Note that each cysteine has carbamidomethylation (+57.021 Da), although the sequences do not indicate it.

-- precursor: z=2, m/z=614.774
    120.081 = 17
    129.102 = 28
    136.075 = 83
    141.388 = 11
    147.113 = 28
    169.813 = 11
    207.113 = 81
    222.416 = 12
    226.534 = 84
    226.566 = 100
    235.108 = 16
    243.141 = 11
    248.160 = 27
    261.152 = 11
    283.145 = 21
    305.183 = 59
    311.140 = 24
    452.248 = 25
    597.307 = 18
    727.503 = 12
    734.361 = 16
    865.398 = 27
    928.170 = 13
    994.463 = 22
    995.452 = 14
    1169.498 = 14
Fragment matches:
| m/z | ion |
|---|---|
| 147.11 | y1 |
| 248.16 | y2 |
| 734.36 | y6 |
| 865.40 | y7 |
| 235.11 | b2 |
| 129.10 | y1-H2O |
| 207.11 | a2 |
| 136.08 | Y immonium |
Top candidate: AYEMEEEVTK (prob. 99%)
Chemical formula: C52H81N11O21S; Explained intensity: 39%; Bonds covered: 5 of 9; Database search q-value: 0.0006; Precursor neutral mass: 1227.533 Da; Residues the ladder does not order: A1-Y2, E5-V8

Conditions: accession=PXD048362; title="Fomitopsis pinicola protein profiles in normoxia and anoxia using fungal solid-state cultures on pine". Sample organism: Fomitopsis pinicola. Proteolytic enzyme: trypsin. The experiment used Orbitrap Exploris 480 as its mass spectrometer.